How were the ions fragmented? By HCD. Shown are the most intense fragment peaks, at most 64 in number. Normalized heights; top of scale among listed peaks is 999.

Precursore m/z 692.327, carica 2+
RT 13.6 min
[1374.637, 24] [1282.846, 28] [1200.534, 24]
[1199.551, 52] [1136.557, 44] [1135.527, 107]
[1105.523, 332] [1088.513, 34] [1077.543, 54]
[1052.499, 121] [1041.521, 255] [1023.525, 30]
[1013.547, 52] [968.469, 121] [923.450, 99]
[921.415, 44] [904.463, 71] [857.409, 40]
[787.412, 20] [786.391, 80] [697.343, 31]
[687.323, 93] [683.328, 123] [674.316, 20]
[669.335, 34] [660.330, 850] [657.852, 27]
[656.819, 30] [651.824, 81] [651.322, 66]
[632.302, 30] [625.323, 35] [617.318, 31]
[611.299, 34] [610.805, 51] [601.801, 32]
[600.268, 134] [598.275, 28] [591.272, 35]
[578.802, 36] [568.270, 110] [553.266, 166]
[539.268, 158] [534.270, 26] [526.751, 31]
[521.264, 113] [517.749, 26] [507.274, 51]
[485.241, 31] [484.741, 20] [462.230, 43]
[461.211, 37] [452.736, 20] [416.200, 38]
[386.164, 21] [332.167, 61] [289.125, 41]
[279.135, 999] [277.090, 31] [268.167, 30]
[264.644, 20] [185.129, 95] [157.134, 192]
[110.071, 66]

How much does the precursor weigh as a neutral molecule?
1382.639 Da, where the mass equals 2 times (m/z − 1.00728).

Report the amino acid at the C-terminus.
Tyrosine [Y].

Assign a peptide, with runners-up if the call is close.
AIM(ox)EHVRDHPY (99%)

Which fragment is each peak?
279.135 y2, 660.330 prec-CH4SO^2, 1105.523 b9, 157.134 a2, 553.266 b9^2, 600.268 y9^2, 683.328 prec-H2O^2, 1052.499 y8, 968.469 b8, 568.270 y9-CH4SO^2, 923.450 y7, 185.129 b2, 687.323 y5, 786.391 y6, 110.071 imm H, 332.167 b3, 1199.551 y9, 462.230 y7^2, 416.200 y3, 461.211 b4, 591.272 y9-H2O^2, 1088.513 b9-NH3, 601.801 b10^2, 697.343 b6, 526.751 y8^2, 277.090 internal-M(ox)E, 268.167 b3-CH4SO, 656.819 y10^2, 598.275 b5, 517.749 y8-H2O^2, 534.270 b5-CH4SO, 484.741 b8^2

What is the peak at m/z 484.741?
The signal at m/z 484.741 corresponds to b8^2, namely the first 8 residues (AIMEHVRD), charge 2+.

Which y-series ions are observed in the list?
y2, y3, y5, y6, y7, y8, y9 and y10.